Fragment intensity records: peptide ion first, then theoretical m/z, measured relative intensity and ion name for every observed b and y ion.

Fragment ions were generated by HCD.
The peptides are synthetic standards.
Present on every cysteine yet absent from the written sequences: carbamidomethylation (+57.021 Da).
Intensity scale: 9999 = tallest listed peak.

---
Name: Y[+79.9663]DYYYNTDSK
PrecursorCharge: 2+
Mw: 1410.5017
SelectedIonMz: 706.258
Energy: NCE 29
productMz: [1168.48,1053.45,890.39,848.25,727.33,685.19,564.26,527.23,522.13,450.22,359.06,349.17,234.14,147.11]
h: [900,3798,7699,200,9999,600,4099,300,2700,1600,2700,1100,1899,300]
assignment: ["y(9)","y(8)","y(7)","b(5)","y(6)","b(4)","y(5)","y(8)++","b(3)","y(4)","b(2)","y(3)","y(2)","y(1)"]

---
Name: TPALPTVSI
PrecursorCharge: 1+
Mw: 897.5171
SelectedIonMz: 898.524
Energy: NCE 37
productMz: [581.33,516.30,480.28,419.25,383.23,318.20,270.14,219.13,199.11,132.10]
h: [100,1200,300,100,1600,400,9999,1300,6298,100]
assignment: ["b(6)","y(5)","b(5)","y(4)","b(4)","y(3)","b(3)","y(2)","b(2)","y(1)"]

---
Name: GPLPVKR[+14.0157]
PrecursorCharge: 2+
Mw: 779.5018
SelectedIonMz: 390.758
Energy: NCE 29
productMz: [626.43,513.35,416.30,317.23,268.17,257.18,189.13,155.08]
h: [1700,9999,400,200,600,1800,1300,4899]
assignment: ["y(5)","y(4)","y(3)","y(2)","b(3)","y(4)++","y(1)","b(2)"]

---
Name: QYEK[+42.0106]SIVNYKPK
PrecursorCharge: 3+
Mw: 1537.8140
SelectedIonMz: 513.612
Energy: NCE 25
productMz: [948.55,890.46,861.52,791.39,748.44,705.89,696.86,678.31,649.37,624.35,591.28,559.83,535.32,474.78,445.73,431.26,421.17,374.72,372.26,339.66,325.19,292.13,268.17,244.17,147.11]
h: [600,100,500,1500,6401,1100,400,1500,9999,3798,600,3701,2300,5097,300,1400,700,3899,1000,400,1500,200,300,1600,300]
assignment: ["y(8)","b(7)","y(7)","b(6)","y(6)","y(11)++","b(11)++","b(5)","y(5)","y(10)++","b(4)","y(9)++","y(4)","y(8)++","b(7)++","y(7)++","b(3)","y(6)++","y(3)","b(5)++","y(5)++","b(2)","y(4)++","y(2)","y(1)"]

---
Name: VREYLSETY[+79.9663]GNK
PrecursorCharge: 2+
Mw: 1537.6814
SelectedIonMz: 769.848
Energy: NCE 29
productMz: [1392.58,1283.52,1278.54,1221.52,1154.48,991.41,978.49,878.33,877.44,748.40,720.31,696.80,662.25,661.37,561.21,548.28,385.22,318.18,261.16,256.18,147.11]
h: [9999,1800,5800,4899,1999,1999,4899,5497,8100,3000,700,500,5000,9101,1400,3300,2099,3999,3100,2400,6098]
assignment: ["b(11)","y(10)","b(10)","b(9)","y(9)","y(8)","b(8)","y(7)","b(7)","b(6)","y(11)++","b(11)++","y(5)","b(5)","y(4)","b(4)","b(3)","y(3)","y(2)","b(2)","y(1)"]

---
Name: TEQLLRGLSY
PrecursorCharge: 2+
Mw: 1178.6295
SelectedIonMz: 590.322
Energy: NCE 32
productMz: [1078.59,998.56,949.55,911.53,821.49,798.45,741.43,708.40,595.32,472.24,399.73,359.16,269.11,231.10,182.08]
h: [500,1400,9999,2900,7201,1500,1100,6098,3200,700,200,2600,5400,4899,5000]
assignment: ["y(9)","b(9)","y(8)","b(8)","y(7)","b(7)","b(6)","y(6)","y(5)","b(4)","b(7)++","b(3)","y(2)","b(2)","y(1)"]

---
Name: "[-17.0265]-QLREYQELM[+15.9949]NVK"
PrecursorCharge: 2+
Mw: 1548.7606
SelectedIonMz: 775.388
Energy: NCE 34
productMz: [1403.66,1304.59,1190.55,1169.55,1043.52,930.43,877.44,801.39,749.39,702.33,673.33,620.34,595.78,522.26,510.27,507.26,465.72,401.20,381.22,360.22,246.18,225.12,147.11]
h: [300,1600,1700,300,5600,9999,200,3200,200,300,1800,500,500,800,800,700,2700,1300,600,1899,2500,300,4099]
assignment: ["b(11)","b(10)","b(9)","y(9)","b(8)","b(7)","y(7)","b(6)","y(6)","b(11)++","b(5)","y(5)","b(9)++","b(8)++","b(4)","y(4)","b(7)++","b(6)++","b(3)","y(3)","y(2)","b(2)","y(1)"]

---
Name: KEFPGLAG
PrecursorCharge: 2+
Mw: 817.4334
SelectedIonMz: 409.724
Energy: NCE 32
productMz: [743.41,672.37,559.29,414.23,405.21,258.14,147.08]
h: [200,9398,9999,700,2700,900,7997]
assignment: ["b(7)","b(6)","b(5)","y(5)","b(3)","b(2)","y(2)"]

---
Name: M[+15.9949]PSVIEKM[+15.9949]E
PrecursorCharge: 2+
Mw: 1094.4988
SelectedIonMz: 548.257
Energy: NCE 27
productMz: [948.47,851.42,801.42,764.39,673.32,665.32,552.23,544.28,474.73,431.20,423.19,333.16,332.13,295.10,245.10,148.06]
h: [3635,7270,3332,3029,2121,9999,6362,2121,4545,1212,4848,909,1515,4848,9394,1212]
assignment: ["y(8)","y(7)","b(7)","y(6)","b(6)","y(5)","y(4)","b(5)","b(8)++","b(4)","y(3)","y(5)++","b(3)","y(2)","b(2)","y(1)"]

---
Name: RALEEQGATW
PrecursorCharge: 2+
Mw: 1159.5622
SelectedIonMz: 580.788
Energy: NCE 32
productMz: [956.48,855.43,784.39,727.37,599.31,478.74,470.27,392.70,364.19,341.23,306.14,205.10]
h: [7797,9999,5698,3999,1899,900,2600,1500,1000,1100,7797,9398]
assignment: ["b(9)","b(8)","b(7)","b(6)","b(5)","b(9)++","b(4)","b(7)++","b(6)++","b(3)","y(2)","y(1)"]

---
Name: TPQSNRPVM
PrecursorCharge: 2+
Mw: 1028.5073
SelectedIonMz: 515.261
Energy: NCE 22
productMz: [831.41,703.36,464.74,440.74,416.21,199.11]
h: [3332,3332,9999,3332,2221,1111]
assignment: ["y(7)","y(6)","y(8)++","b(8)++","y(7)++","b(2)"]

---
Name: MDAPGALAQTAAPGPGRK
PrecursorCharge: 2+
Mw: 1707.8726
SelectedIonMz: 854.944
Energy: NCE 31
productMz: [1391.78,1294.72,1166.66,1053.58,982.54,753.44,731.91,727.34,696.39,682.40,656.31,647.86,611.36,583.84,472.19,318.11,247.07,147.11]
h: [1700,1500,2900,4599,3000,1700,4399,600,9999,1700,800,500,7499,800,600,1000,1899,1200]
assignment: ["y(15)","y(14)","y(12)","y(11)","y(10)","y(8)","y(16)++","b(8)","y(15)++","y(7)","b(7)","y(14)++","y(6)","y(12)++","b(5)","b(3)","b(2)","y(1)"]

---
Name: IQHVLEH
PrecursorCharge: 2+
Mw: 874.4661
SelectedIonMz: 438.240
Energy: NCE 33
productMz: [634.33,497.27,478.28,398.20,379.21,317.67,285.12,242.15,156.08]
h: [2199,1500,400,2700,1400,1899,1000,800,9999]
assignment: ["y(5)","y(4)","b(4)","y(3)","b(3)","y(5)++","y(2)","b(2)","y(1)"]